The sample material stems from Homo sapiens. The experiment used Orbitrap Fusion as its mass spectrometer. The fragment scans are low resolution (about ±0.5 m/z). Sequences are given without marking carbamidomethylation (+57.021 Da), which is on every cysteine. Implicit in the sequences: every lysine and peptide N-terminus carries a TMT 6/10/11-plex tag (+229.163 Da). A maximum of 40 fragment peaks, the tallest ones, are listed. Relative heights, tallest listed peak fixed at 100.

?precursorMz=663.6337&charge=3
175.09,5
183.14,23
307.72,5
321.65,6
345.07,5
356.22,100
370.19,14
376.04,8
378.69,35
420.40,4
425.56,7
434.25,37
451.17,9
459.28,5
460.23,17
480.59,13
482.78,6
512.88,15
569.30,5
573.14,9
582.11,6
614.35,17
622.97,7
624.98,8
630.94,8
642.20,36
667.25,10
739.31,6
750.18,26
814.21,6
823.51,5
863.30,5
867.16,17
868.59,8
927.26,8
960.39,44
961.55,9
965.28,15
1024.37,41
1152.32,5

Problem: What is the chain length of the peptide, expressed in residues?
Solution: 14 residues in total.

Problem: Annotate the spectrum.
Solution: y1 +R 175.09, y3 +FE 451.17, y5 +TD 667.25, y6 +M(ox) 814.21, y7 +L 927.26, y8 +P 1024.37, y8(2+) 512.88, y9 +Q 1152.32, y10(2+) +P 624.98, b1 +D 345.07, b2 +D 460.23, b3 +L 573.14, b6 +S(ph)PQ 965.28, b4-H3PO4 642.20, b4-H3PO4(2+) 321.65, b5-H3PO4 739.31, b5-H3PO4(2+) 370.19, b7-H3PO4(2+) 482.78, b6-H3PO4(2+) or y3-NH3 434.25, precursor-H3PO4(3+) 630.94

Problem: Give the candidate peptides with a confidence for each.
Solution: DDLS(ph)PQPLM(ox)TDFER
Match confidence: 99%

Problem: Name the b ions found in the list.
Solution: b1, b2, b3 and b6.

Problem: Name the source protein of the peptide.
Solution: Intermembrane lipid transfer protein VPS13D (VPS13D, Q5THJ4), residues 1135 to 1148.